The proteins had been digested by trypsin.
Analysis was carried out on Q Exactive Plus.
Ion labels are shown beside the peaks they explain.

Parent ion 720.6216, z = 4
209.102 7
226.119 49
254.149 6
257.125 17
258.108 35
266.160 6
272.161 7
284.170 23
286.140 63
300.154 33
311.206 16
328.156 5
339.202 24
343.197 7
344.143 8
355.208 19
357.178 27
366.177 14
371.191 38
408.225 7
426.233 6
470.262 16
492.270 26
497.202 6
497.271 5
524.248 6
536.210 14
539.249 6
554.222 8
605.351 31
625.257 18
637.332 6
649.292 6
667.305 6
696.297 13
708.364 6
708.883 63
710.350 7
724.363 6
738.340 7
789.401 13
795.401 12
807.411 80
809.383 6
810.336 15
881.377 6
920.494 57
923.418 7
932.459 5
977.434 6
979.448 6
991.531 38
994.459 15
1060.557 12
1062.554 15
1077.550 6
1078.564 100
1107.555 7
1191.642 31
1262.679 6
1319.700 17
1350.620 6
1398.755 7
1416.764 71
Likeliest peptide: no confident match